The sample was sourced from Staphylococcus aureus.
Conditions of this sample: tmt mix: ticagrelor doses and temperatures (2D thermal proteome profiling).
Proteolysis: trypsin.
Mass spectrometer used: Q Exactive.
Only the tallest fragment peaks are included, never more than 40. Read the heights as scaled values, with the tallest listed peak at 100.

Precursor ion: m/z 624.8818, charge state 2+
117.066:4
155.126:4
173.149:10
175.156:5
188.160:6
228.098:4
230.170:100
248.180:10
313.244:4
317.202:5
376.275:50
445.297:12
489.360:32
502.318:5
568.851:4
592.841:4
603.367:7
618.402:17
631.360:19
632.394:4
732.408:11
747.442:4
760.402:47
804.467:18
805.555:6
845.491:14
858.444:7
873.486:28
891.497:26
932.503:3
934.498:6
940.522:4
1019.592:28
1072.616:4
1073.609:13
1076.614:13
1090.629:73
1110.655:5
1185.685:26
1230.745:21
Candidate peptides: {"(+229.16)-KSGEEIK(+229.16)": "55%", "K(+229.16)SGEEIK(+229.16)": "35%"}
These differ only in where the modification sits.
Protein: Large ribosomal subunit protein uL24 (rplX, P60734); Protein's organism: Staphylococcus aureus; Precursor neutral mass: 1247.749 Da
Ion assignments (best match): whole tag (230.170), y1 (376.275), b2 (445.297), y2 (489.360), b3 (502.318), a4 (603.367), y3 (618.402), b4 (631.360), a5 (732.408), y4 (747.442), b5 (760.402), y5 (804.467), a6 (845.491), b6 (873.486), y6 (891.497)